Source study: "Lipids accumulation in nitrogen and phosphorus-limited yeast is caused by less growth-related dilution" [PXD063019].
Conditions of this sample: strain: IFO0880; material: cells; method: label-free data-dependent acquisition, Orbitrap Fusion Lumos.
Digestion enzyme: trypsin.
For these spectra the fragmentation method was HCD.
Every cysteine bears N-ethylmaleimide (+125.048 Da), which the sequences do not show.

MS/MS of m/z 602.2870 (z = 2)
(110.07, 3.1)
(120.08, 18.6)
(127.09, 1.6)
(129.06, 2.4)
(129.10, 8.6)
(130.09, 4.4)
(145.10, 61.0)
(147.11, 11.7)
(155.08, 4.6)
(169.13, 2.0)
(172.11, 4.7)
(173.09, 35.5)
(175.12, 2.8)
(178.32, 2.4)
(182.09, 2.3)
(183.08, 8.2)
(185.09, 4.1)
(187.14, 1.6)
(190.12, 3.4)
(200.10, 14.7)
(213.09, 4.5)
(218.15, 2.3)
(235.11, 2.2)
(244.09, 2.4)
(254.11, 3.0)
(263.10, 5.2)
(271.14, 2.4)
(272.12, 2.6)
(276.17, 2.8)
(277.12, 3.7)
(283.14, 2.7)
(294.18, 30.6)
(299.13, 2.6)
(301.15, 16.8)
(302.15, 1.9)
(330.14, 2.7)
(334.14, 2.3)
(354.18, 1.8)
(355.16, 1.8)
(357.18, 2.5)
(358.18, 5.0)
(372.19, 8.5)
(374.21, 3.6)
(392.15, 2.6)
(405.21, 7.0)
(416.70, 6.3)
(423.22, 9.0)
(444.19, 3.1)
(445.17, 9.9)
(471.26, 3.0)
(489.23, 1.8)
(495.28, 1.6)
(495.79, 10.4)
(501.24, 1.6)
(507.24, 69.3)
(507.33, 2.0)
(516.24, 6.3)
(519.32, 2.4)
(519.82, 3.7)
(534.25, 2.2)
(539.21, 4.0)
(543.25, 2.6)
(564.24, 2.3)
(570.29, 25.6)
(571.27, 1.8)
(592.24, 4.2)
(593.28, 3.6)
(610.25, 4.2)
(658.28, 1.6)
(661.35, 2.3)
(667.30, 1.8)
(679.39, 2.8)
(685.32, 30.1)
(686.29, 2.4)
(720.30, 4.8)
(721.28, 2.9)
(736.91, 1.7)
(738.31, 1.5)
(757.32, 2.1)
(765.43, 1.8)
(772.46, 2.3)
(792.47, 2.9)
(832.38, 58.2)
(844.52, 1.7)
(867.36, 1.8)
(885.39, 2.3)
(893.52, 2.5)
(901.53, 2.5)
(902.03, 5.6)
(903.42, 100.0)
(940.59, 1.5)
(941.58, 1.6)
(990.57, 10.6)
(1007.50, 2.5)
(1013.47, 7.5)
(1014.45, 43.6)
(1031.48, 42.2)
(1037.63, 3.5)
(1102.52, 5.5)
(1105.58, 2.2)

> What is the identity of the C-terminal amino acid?
Lysine, i.e. K.

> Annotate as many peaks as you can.
147.11 → y1
294.18 → y2
423.22 → y3
570.29 → y4
685.32 → y5
832.38 → y6
416.70 → y6++
903.42 → y7
1031.48 → y8
516.24 → y8++
1102.52 → y9
173.09 → b2
301.15 → b3
372.19 → b4
129.10 → y1-H2O
130.09 → y1-NH3
276.17 → y2-H2O
405.21 → y3-H2O
667.30 → y5-H2O
1013.47 → y8-H2O
1014.45 → y8-NH3
507.24 → y8-H2O++
543.25 → y9-NH3++
155.08 → b2-H2O
283.14 → b3-H2O
354.18 → b4-H2O
355.16 → b4-NH3
501.24 → b5-H2O
145.10 → a2
593.28 → prec-H2O++
172.11 → internal AQ-CO
200.10 → internal AQ
235.11 → internal FD-CO
263.10 → internal FD
271.14 → internal AQA
277.12 → internal FE
334.14 → internal AFD
392.15 → internal DFE
539.21 → internal FDFE
120.08 → immonium F

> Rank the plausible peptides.
TAQAFDFEFK
Estimated confidence: 99%

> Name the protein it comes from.
RHTO0S06e08614g1_1 (RHTO0S_06e08614g, A0A061AWJ4, Rhodotorula toruloides), residues 113 to 122; the same sequence is also encoded elsewhere (other genes: 2).